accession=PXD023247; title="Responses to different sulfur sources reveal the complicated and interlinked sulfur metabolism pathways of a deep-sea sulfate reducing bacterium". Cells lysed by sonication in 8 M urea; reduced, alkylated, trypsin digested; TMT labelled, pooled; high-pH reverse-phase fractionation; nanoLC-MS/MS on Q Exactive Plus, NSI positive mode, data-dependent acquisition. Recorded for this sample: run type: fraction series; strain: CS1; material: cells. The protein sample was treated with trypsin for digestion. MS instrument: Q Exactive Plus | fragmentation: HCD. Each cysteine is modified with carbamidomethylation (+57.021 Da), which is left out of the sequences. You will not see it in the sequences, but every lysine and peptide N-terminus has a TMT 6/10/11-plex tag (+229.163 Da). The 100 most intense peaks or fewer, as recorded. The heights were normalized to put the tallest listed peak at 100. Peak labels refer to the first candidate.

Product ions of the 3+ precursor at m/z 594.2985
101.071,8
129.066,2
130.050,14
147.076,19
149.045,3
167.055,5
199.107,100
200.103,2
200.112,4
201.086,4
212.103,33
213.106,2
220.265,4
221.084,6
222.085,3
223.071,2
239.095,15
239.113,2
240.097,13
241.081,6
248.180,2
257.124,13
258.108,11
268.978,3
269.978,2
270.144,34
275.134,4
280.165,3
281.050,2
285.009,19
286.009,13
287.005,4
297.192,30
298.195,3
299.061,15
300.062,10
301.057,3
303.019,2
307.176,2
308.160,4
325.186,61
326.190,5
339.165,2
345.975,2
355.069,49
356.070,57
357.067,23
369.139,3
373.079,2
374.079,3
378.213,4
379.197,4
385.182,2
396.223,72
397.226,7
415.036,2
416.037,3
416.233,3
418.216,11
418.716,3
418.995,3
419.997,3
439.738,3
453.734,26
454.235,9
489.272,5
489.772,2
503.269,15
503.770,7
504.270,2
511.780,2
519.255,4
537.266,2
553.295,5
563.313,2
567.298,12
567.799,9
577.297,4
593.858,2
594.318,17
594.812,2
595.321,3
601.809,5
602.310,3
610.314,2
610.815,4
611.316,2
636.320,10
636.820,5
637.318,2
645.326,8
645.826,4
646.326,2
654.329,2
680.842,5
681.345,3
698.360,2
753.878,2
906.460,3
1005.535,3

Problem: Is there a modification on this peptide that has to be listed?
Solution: No, nothing to report.

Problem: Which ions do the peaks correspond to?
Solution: b7 2+ = 453.73 | y1 = 147.08 | b8 2+ = 503.27 | y2-H2O = 257.12 | b9 2+ = 567.30 | y2-NH3 = 258.11 | b6 2+ = 418.22 | b7 2+ isotope = 454.24 | b9 2+ isotope = 567.80 | immonium Q = 101.07 | b11-H2O 2+ = 645.33 | b8 2+ isotope = 503.77 | b10-H2O 2+ = 601.81 | b12-H2O 2+ = 680.84 | b3 = 553.30 | b11-H2O 2+ isotope = 645.83 | b10 2+ = 610.82 | y2 = 275.13 | b8 = 1005.54 | b12-H2O 2+ isotope = 681.35 | b2 = 416.23 | b6 2+ isotope = 418.72 | b7 = 906.46 | b10-H2O 2+ isotope = 602.31 | b10 2+ isotope = 611.32 | y1-H2O = 129.07 | b4 = 610.31 | b13 2+ = 753.88 | y3-H2O = 385.18 | b8 2+ 2nd isotope = 504.27 | b11 2+ = 654.33 | b11-H2O 2+ 2nd isotope = 646.33

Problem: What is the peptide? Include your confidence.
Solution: ADHGPQAVQSSAQQQ
Confidence in the match: 99%